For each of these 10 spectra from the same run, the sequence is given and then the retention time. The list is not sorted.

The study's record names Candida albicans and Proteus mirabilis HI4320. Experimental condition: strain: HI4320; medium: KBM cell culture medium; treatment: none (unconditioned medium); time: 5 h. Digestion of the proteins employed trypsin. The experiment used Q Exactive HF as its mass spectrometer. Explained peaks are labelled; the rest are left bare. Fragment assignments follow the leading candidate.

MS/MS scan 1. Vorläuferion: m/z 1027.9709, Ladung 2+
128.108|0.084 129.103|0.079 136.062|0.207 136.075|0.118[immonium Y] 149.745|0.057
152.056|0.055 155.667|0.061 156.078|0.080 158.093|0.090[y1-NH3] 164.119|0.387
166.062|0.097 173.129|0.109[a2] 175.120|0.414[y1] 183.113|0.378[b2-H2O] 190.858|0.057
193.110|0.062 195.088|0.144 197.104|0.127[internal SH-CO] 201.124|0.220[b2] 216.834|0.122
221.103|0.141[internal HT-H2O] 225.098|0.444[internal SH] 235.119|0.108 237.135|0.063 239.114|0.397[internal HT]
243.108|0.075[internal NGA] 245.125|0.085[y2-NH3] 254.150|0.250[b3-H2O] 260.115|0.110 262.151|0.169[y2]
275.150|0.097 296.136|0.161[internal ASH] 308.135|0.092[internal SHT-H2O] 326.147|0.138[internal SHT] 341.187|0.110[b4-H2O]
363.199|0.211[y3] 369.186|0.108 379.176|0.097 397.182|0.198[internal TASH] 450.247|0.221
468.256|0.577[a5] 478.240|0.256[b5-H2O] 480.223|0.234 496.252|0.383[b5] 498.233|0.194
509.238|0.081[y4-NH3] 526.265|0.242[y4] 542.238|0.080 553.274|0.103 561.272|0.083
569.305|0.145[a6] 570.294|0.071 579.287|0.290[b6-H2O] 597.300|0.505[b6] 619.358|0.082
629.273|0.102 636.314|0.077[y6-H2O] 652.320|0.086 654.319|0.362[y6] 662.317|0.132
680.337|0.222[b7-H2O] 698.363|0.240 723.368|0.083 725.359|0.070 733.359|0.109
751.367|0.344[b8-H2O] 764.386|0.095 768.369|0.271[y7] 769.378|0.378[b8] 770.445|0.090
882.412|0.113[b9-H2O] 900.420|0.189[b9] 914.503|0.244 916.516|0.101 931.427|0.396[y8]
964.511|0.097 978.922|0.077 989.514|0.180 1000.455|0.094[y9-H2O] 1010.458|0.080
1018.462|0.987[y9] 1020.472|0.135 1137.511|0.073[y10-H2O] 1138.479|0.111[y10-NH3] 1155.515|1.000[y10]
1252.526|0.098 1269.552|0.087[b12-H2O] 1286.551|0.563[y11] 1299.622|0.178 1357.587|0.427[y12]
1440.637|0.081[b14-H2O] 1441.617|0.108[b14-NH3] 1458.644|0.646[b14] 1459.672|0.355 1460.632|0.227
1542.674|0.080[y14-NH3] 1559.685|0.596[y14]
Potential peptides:
1) VTASHTTAMHSYNGAYTSR [0.99]
Eluted at 23.2 min

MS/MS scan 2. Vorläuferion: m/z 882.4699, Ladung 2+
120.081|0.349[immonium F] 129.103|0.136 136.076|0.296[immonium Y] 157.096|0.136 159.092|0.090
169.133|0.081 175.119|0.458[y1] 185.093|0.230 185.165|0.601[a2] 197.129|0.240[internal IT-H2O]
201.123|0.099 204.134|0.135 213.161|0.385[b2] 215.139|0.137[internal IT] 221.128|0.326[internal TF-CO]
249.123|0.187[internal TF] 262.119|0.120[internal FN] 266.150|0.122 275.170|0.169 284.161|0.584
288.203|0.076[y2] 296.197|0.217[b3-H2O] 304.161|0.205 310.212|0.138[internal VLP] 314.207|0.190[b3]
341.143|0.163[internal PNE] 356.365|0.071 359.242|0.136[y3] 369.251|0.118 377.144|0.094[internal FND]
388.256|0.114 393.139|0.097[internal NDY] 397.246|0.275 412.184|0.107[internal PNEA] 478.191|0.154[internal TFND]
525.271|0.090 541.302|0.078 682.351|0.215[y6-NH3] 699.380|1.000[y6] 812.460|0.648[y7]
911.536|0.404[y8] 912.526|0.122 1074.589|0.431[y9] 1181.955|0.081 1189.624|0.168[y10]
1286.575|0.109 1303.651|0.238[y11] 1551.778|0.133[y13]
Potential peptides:
1) VITFNDYVLPNEALR [0.99]
Eluted at 144.2 min

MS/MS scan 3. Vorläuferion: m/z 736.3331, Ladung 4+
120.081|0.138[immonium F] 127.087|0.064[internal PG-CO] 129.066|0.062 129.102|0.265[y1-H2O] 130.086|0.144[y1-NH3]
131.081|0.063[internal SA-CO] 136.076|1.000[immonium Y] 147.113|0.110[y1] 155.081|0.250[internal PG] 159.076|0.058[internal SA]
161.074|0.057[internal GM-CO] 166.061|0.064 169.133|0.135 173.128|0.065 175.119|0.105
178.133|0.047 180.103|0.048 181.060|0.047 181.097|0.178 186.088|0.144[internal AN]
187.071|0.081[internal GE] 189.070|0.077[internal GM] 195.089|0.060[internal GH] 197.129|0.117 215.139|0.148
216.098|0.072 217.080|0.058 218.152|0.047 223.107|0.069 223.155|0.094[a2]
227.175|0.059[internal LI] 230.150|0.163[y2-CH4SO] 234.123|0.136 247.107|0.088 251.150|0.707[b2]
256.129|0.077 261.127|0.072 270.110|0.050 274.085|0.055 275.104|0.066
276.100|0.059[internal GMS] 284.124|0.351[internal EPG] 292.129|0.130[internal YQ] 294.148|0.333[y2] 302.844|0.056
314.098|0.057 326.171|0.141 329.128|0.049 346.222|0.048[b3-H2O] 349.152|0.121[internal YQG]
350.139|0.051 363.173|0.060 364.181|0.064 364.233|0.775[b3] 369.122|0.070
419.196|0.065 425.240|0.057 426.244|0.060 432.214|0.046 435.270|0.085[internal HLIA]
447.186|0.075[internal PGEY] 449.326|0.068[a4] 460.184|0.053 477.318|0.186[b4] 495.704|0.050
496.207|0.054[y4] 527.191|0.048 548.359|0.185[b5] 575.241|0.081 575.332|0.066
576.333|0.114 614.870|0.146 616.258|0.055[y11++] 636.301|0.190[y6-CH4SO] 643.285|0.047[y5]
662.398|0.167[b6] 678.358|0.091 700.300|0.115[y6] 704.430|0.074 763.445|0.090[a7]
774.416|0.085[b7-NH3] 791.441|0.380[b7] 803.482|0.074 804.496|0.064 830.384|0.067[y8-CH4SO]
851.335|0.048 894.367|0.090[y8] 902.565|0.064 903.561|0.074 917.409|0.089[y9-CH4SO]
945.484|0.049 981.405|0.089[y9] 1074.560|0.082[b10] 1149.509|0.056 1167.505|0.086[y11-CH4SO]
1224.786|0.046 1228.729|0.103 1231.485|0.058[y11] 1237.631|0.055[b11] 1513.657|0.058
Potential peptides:
1) LHLIANEPGEYQGMSASYSGHGFSDM(ox)K [0.99]
Eluted at 77.5 min

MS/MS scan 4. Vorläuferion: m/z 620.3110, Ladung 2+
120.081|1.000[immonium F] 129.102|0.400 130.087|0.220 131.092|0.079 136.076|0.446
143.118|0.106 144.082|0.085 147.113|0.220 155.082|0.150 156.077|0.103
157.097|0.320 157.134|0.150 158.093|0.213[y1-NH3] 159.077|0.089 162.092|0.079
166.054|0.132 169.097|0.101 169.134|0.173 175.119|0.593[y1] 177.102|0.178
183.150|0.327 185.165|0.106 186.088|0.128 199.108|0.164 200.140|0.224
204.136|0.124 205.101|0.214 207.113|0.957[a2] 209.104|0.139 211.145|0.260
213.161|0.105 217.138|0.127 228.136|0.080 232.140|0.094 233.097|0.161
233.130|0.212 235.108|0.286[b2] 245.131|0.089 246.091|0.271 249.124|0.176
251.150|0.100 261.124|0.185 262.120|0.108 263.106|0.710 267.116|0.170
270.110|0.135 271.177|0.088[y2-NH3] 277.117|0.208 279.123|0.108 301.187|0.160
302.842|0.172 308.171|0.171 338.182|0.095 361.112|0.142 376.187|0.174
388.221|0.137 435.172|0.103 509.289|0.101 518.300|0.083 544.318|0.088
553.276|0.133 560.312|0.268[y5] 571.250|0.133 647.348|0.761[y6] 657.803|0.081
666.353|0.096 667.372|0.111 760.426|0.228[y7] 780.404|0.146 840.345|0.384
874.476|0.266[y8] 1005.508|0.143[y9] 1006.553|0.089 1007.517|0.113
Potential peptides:
1) SFMNISGSQIR [0.99]
Eluted at 63.2 min

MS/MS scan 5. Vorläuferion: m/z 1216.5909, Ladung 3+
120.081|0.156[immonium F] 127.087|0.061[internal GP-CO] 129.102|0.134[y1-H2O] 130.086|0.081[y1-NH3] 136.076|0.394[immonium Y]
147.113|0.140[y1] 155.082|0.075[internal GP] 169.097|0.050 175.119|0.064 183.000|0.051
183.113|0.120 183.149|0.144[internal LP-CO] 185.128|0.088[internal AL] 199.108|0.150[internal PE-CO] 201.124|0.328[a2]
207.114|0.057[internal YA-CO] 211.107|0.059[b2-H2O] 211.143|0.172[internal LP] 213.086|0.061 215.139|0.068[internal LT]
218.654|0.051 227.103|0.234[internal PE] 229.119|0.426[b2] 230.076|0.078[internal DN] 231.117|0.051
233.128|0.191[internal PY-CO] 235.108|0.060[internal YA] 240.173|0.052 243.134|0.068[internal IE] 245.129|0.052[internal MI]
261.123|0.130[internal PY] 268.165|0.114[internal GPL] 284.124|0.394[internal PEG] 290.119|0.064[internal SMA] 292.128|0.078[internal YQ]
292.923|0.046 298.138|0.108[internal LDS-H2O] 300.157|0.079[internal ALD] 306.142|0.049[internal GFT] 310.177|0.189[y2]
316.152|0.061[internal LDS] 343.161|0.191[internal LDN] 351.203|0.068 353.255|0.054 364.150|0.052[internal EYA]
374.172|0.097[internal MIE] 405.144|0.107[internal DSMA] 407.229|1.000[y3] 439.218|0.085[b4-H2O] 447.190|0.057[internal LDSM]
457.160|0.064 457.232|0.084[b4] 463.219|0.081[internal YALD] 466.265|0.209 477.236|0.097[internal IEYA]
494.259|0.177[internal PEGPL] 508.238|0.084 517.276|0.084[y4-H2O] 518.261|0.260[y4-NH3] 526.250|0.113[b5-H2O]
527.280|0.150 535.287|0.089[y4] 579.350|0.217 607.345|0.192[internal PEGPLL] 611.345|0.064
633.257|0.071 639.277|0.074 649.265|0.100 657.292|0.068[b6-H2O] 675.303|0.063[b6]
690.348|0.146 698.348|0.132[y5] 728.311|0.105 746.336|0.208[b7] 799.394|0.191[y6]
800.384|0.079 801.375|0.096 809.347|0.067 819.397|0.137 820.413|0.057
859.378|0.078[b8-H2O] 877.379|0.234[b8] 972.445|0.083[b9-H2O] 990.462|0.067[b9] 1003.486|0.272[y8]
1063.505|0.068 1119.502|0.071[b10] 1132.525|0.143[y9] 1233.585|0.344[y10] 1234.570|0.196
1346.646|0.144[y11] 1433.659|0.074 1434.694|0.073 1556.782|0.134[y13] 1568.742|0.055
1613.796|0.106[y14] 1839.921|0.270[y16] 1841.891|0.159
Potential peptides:
1) EVLDSMAMIEYALDNLPEGPLLTEGFTYQPYK [0.99]
Eluted at 188.6 min

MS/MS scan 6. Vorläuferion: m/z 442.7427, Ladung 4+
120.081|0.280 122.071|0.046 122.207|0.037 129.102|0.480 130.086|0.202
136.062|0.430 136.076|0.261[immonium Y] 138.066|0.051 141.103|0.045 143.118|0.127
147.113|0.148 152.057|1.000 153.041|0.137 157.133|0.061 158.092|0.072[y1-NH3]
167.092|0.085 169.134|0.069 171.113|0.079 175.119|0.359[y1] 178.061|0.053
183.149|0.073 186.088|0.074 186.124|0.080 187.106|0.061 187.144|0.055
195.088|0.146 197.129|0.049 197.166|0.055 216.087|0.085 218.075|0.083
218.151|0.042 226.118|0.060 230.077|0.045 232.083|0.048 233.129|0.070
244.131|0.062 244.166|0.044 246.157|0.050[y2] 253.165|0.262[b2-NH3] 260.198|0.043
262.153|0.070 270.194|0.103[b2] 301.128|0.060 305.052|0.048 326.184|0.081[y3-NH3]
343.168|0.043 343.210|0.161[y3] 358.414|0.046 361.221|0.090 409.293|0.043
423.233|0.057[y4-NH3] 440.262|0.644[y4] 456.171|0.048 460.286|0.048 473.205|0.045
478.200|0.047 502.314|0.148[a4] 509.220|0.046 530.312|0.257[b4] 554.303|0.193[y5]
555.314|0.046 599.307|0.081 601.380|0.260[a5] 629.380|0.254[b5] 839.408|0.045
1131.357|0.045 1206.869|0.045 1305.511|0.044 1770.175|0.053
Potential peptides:
1) IRPYVINDDKNPPAR [0.99]
Eluted at 32.3 min

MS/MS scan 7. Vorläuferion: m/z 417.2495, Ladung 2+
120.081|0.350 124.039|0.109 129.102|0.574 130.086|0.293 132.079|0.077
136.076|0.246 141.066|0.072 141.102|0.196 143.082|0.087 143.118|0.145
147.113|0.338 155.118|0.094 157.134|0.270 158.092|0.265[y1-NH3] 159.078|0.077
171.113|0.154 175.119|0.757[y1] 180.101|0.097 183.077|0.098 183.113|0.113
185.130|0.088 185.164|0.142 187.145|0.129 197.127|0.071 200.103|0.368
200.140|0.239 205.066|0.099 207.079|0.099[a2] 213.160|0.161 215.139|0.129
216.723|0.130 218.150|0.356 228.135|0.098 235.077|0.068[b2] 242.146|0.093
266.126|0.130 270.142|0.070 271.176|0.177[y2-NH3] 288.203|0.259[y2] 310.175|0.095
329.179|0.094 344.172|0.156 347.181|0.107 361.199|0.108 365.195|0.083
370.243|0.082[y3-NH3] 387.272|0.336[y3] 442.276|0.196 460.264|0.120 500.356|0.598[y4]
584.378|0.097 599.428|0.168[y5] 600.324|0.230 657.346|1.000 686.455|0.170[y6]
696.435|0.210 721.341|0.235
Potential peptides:
1) M(ox)SVLVIR [0.99]
Eluted at 46.3 min

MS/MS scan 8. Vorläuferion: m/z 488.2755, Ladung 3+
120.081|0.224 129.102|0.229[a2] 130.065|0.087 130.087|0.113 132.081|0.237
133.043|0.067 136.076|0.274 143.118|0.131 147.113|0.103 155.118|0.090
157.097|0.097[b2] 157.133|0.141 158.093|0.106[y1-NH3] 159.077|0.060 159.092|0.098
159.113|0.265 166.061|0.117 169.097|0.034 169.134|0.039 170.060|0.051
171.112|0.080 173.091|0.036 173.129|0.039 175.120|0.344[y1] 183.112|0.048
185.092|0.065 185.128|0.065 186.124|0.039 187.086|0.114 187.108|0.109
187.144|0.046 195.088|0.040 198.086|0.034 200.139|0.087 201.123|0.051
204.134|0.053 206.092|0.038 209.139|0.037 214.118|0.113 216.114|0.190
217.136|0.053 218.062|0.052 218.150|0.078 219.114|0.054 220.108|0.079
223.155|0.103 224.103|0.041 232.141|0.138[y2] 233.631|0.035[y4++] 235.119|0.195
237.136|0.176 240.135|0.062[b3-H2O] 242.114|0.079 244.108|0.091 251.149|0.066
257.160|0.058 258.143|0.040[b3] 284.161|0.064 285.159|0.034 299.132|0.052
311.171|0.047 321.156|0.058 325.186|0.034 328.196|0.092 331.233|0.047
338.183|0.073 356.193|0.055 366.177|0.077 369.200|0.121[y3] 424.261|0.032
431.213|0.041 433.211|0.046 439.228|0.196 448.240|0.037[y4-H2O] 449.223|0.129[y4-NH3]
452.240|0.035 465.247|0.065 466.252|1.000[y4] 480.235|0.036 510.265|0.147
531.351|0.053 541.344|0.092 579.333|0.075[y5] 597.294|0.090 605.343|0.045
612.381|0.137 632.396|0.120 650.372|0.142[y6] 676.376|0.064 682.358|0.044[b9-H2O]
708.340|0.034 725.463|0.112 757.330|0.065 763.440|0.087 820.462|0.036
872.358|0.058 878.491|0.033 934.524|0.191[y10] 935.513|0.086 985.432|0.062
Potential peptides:
1) VGTTGIGGGLAIPHGR [0.99]
Likely also present: GWVHIDC(cam)SATYR (3+), giving b2 244.108, y2 338.183, y3 439.228, b4 480.235, y4 510.265, y6 757.330, y7 872.358
Eluted at 55.8 min

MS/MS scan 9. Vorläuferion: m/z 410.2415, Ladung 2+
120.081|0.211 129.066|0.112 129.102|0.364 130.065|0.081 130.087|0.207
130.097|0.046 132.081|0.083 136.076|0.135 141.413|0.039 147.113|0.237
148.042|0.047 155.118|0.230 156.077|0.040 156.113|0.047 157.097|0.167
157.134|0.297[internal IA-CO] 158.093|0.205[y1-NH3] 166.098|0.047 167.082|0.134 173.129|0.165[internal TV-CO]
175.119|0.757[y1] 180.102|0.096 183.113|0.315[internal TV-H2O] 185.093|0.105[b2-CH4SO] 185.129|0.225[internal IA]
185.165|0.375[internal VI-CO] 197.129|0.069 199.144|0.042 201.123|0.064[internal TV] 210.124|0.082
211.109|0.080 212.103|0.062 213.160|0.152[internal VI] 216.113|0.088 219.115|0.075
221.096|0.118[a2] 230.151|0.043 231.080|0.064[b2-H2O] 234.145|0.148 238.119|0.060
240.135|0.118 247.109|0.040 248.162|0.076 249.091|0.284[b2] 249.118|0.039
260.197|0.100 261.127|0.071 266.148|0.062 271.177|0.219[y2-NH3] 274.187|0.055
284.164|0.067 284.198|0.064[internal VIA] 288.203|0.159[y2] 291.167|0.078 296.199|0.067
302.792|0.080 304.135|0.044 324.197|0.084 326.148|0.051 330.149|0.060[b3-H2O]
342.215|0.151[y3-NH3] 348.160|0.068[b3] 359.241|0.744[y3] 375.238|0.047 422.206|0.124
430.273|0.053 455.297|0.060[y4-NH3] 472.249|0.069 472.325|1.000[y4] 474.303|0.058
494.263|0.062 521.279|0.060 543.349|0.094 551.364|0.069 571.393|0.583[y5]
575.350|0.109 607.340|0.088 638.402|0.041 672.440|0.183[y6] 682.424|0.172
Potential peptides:
1) M(ox)TVIALR [0.99]
Eluted at 38.2 min

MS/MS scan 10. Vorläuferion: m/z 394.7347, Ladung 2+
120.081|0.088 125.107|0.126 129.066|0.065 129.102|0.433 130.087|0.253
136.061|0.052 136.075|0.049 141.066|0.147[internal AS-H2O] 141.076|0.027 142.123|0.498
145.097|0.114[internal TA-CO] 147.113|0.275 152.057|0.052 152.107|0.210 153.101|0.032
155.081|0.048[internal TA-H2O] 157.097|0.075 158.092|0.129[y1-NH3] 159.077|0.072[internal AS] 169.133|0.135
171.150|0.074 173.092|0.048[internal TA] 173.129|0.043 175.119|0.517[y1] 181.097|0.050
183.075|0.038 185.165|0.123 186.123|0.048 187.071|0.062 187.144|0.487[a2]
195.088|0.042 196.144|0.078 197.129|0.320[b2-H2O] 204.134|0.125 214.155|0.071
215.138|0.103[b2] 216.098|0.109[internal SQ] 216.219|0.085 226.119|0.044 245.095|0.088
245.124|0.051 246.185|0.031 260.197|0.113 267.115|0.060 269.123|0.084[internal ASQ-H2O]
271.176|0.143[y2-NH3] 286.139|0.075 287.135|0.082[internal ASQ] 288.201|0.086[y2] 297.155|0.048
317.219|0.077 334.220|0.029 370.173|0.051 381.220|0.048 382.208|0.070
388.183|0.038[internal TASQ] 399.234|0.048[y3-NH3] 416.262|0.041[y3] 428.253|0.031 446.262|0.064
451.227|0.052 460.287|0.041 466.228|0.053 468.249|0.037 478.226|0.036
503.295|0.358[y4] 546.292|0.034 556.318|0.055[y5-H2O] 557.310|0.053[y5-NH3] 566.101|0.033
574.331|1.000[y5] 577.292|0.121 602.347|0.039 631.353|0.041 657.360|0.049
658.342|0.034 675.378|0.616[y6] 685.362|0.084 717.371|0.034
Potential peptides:
1) LTASQIR [0.99]
Eluted at 21.7 min